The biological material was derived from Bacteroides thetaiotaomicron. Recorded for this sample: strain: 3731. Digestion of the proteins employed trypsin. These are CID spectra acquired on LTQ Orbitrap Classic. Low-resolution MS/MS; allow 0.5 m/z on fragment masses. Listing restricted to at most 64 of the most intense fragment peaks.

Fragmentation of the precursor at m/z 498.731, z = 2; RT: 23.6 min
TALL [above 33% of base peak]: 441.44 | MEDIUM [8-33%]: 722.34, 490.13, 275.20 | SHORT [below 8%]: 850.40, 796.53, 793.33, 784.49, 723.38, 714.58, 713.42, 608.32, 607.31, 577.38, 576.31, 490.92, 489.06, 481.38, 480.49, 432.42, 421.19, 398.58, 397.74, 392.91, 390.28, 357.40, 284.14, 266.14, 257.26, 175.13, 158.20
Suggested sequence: DPAHWDAGK [0.99]
PTMs: none | Molecular formula: C44H61N13O14 | Calculated mass: 995.4461 Da | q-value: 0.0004 | From protein: Orotate phosphoribosyltransferase (pyrE, Q8A1D5) | Protein positions: 204-212 | Order not shown by the fragments: none
Explained peaks: [(441.44, "y8^2"), (275.20, "y3"), (722.34, "b6"), (357.40, "y6^2"), (713.42, "y6"), (392.91, "y7^2"), (607.31, "b5"), (576.31, "y5"), (432.42, "y8-H2O^2"), (723.38, "b6 isotope"), (257.26, "y3-H2O"), (421.19, "b4"), (714.58, "y6 isotope"), (284.14, "b3"), (266.14, "b3-H2O"), (850.40, "b8"), (577.38, "y5 isotope"), (793.33, "b7"), (608.32, "b5 isotope")]